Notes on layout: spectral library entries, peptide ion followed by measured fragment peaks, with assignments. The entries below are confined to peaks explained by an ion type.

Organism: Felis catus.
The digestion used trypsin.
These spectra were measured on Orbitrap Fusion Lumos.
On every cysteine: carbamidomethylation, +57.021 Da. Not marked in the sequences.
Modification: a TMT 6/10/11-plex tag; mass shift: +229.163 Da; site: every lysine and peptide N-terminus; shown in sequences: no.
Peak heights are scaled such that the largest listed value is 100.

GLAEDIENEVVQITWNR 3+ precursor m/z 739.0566
101.070 <2> = Imm-Q
102.054 <12> = Imm-E
159.091 <4> = Imm-W
175.118 <9> = y1
201.122 <3> = DI-CO internal
216.097 <3> = EN-CO internal
226.081 <15> = EN-H2O internal
228.133 <7> = VQ internal
229.117 <3> = DI internal
230.169 <8> = tag ion
242.149 <2> = QI internal
244.091 <20> = EN internal
245.076 <3> = ED internal
272.134 <5> = y2-NH3
289.161 <5> = y2
327.201 <3> = VVQ internal
355.123 <3> = ENE-H2O internal
357.176 <2> = IEN internal
373.134 <3> = ENE internal
400.212 <3> = y6-H2O^2+
400.274 <8> = b2
458.212 <3> = y3-NH3
471.311 <11> = b3
475.239 <11> = y3
559.261 <3> = y4-NH3
576.286 <32> = y4
600.353 <15> = b4
689.370 <26> = y5
697.368 <3> = b5-H2O
715.380 <100> = b5
799.418 <3> = y6-H2O
800.403 <8> = y6-NH3
810.454 <3> = b6-H2O
817.428 <39> = y6
828.463 <39> = b6
899.473 <3> = y7-NH3
916.496 <54> = y7
939.491 <2> = b7-H2O
957.505 <45> = b7
1015.563 <22> = y8
1071.548 <13> = b8
1144.605 <4> = y9
1172.595 <3> = a9
1183.559 <3> = b9-NH3
1200.589 <23> = b9
1258.645 <8> = y10
1282.633 <2> = b10-NH3
1299.654 <5> = b10
Estimated confidence: 99%

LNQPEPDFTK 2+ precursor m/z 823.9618
120.080 <12> = Imm-F
199.106 <8> = PE-CO internal
227.101 <8> = PE internal
230.169 <100> = tag ion
315.259 <23> = a1
343.254 <17> = b1
376.275 <42> = y1
457.296 <42> = b2
557.359 <30> = a3
585.354 <59> = b3
624.391 <43> = y3
811.448 <31> = b5
814.952 <12> = p-H2O^2+
815.445 <34> = p-NH3^2+
836.471 <86> = y5
1023.529 <18> = b7
1062.565 <93> = y7
1170.592 <10> = b8
1304.663 <11> = y9
Estimated confidence: 99%

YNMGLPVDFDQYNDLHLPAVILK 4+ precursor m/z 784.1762
104.053 <16> = Imm-M
110.071 <21> = Imm-H
120.081 <26> = Imm-F
136.075 <37> = Imm-Y
169.133 <27> = PV-CO internal
171.112 <6> = GL internal
197.128 <15> = PV internal
230.170 <30> = tag ion
251.150 <8> = LH internal
263.102 <6> = DF internal
312.155 <19> = PVD internal
376.276 <100> = y1
489.360 <65> = y2
507.276 <25> = b2
574.253 <8> = PVDFD internal
602.444 <38> = y3
610.322 <10> = a3
638.318 <13> = b3
695.338 <81> = b4
701.507 <10> = y4
780.428 <33> = a5
808.422 <92> = b5
869.602 <80> = y6
982.684 <15> = y7
1076.500 <8> = b16^2+
1119.566 <12> = b8
Estimated confidence: 99%

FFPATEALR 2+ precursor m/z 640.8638
102.054 <11> = Imm-E
112.086 <7> = Imm-R-NH3
120.080 <9> = Imm-F
158.092 <16> = y1-NH3
175.118 <82> = y1
213.086 <5> = TE-H2O internal
230.169 <97> = tag ion
231.097 <5> = TE internal
252.133 <5> = PAT-H2O internal
270.144 <5> = PAT internal
271.175 <17> = y2-NH3
288.202 <7> = y2
302.134 <5> = ATE internal
342.212 <11> = y3-NH3
349.242 <38> = a1
359.239 <43> = y3
377.237 <89> = b1
399.187 <7> = PATE internal
470.223 <13> = PATEA internal
488.280 <5> = y4
496.311 <28> = a2
524.305 <82> = b2
583.306 <5> = PATEAL internal
589.329 <6> = y5
621.355 <6> = b3
631.858 <6> = p-H2O^2+
660.368 <5> = y6
664.401 <5> = a4
692.394 <34> = b4
740.392 <15> = y7-NH3
757.418 <100> = y7
775.431 <22> = b5-H2O
793.442 <28> = b5
887.462 <11> = y8-NH3
894.491 <9> = a6
904.484 <72> = y8
922.484 <50> = b6
965.530 <4> = a7
993.521 <48> = b7
Estimated confidence: 99%